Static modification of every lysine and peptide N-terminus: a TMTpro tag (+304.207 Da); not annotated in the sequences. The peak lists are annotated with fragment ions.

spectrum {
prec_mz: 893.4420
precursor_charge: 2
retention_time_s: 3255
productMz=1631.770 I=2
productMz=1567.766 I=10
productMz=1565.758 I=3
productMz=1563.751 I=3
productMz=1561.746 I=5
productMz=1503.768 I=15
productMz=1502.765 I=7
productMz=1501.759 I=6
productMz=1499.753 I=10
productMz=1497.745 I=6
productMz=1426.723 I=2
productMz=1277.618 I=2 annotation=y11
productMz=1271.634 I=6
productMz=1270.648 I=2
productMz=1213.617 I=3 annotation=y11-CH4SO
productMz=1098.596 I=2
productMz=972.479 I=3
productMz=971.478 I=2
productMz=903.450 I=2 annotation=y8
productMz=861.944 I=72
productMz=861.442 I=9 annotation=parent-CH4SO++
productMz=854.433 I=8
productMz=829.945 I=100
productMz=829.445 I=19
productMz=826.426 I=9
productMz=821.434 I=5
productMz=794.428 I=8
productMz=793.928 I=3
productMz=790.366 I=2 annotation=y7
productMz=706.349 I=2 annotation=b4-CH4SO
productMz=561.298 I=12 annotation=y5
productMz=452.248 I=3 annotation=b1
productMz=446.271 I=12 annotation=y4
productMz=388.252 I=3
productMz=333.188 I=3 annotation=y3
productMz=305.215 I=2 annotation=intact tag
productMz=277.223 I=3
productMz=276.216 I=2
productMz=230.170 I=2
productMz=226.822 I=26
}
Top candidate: M(+15.99)GM(+15.99)NIINDDITGR, probability 90%
Modified residues: oxidation on M1 and oxidation on M3; Error: -1.5 ppm; Explained intensity: 13%; Bonds covered: 7 of 12; Neutral mass: 1784.869 Da

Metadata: Digestion was done with trypsin. The data come from Orbitrap Fusion Lumos.